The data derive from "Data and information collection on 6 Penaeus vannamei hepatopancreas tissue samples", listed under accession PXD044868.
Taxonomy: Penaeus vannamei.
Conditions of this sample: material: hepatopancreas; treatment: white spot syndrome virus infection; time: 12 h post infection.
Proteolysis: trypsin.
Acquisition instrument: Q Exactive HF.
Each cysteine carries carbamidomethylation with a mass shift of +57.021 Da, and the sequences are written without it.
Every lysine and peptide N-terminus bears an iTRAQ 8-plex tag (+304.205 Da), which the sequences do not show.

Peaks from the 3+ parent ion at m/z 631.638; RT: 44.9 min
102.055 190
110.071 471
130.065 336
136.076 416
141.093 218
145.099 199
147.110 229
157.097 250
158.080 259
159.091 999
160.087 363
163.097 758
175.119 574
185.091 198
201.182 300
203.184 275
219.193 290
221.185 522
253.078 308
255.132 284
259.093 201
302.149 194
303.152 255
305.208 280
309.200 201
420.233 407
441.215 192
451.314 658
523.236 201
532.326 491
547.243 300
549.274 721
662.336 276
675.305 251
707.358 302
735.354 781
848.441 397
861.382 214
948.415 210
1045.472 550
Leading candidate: DEWLPSWQAGEDR
Est. probability: 99%
Modified residues: only the fixed ones; Molecular formula: C77[13C]7H121N22[15N]O27; Calculated mass: 1891.9007 Da; Share of listed intensity explained: 45%; Bond coverage: 9 of 12; Order not shown by the fragments: A9-D12
Peak identities:
102.055 190 E immonium
110.071 471 unassigned
130.065 336 unassigned
136.076 416 unassigned
141.093 218 unassigned
145.099 199 unassigned
147.110 229 unassigned
157.097 250 PS-CO internal
158.080 259 unassigned
159.091 999 W immonium
160.087 363 unassigned
163.097 758 unassigned
175.119 574 y1
185.091 198 PS internal
201.182 300 unassigned
203.184 275 unassigned
219.193 290 unassigned
221.185 522 unassigned
253.078 308 unassigned
255.132 284 unassigned
259.093 201 unassigned
302.149 194 unassigned
303.152 255 unassigned
305.208 280 unassigned
309.200 201 unassigned
420.233 407 b1
441.215 192 unassigned
451.314 658 unassigned
523.236 201 y9++
532.326 491 unassigned
547.243 300 y5
549.274 721 b2
662.336 276 unassigned
675.305 251 y6
707.358 302 a3
735.354 781 b3
848.441 397 b4
861.382 214 y7
948.415 210 y8
1045.472 550 y9